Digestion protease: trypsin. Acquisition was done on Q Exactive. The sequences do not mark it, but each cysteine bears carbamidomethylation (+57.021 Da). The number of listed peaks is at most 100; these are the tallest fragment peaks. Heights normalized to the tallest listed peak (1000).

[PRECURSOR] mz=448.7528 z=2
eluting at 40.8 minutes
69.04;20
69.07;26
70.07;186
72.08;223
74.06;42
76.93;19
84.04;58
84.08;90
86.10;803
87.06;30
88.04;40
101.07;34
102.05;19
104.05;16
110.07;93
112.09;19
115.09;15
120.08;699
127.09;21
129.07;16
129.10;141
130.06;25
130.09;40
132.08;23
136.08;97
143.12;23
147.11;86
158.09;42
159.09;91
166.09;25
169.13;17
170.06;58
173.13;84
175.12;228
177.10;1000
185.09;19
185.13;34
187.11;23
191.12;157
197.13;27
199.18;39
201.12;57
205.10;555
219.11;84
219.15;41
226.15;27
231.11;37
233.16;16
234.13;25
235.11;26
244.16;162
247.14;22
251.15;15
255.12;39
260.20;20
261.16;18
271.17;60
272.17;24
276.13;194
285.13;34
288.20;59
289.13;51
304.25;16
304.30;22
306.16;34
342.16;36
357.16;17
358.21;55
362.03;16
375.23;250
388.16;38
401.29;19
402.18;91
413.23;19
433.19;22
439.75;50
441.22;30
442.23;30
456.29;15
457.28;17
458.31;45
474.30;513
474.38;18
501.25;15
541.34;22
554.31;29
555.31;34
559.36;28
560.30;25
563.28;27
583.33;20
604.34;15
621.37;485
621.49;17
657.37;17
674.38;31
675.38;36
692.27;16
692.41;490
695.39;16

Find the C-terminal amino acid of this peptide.
R = arginine.

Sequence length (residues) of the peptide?
Peptide length = 8 residues.

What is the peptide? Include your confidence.
1. GFAFVSLR (very high, 99%)

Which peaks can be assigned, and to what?
175.12 y1; 288.20 y2; 375.23 y3; 474.30 y4; 621.37 y5; 692.41 y6; 205.10 b2; 276.13 b3; 158.09 y1-NH3; 271.17 y2-NH3; 358.21 y3-NH3; 456.29 y4-H2O; 457.28 y4-NH3; 604.34 y5-NH3; 675.38 y6-NH3; 177.10 a2; 439.75 parent-H2O++; 173.13 internal SL-CO; 187.11 internal VS; 191.12 internal FA-CO; 201.12 internal SL; 219.11 internal FA; 219.15 internal FV-CO; 247.14 internal FV; 72.08 imm(V); 86.10 imm(L/I); 112.09 imm(R-NH3); 120.08 imm(F)
Another precursor seems to contribute: FHGVLIDTGLLR (3+), giving 285.13 b2; 342.16 b3; 401.29 y3; 441.22 b4; 458.31 y4; 554.31 b5; 559.36 y5; 674.38 y6